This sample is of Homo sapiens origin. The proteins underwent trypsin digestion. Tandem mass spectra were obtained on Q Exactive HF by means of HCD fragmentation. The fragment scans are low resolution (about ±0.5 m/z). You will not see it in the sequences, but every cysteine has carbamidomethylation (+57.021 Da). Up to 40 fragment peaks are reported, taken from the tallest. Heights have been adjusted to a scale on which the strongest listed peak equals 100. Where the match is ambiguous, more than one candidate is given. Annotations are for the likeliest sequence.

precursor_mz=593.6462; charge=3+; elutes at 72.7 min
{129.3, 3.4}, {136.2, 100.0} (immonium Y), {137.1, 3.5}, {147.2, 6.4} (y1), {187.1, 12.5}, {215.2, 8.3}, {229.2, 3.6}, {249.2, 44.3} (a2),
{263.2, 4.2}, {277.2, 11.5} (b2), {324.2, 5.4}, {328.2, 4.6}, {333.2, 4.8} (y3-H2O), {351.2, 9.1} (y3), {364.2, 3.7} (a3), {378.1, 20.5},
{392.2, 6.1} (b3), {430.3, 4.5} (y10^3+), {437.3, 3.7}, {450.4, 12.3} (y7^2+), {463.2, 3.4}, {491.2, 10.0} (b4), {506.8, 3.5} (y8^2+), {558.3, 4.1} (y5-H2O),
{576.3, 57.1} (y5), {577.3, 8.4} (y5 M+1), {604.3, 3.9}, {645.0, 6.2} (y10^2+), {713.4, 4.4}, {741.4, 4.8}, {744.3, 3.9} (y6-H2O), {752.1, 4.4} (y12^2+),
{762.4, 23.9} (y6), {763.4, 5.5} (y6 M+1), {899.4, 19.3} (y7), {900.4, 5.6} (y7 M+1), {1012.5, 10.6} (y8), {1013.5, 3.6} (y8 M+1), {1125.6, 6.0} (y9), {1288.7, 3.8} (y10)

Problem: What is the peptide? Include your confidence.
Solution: {"YLDVYLIHWPQGFK": "near certain"}

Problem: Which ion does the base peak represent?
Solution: mz=136.2; ion=immonium Y; description=the immonium ion of tyrosine

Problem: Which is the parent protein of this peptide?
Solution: Aldo-keto reductase family 1 member B10 (AKR1B10, O60218), residues 104 to 117; the same sequence is also encoded elsewhere (other genes: 1).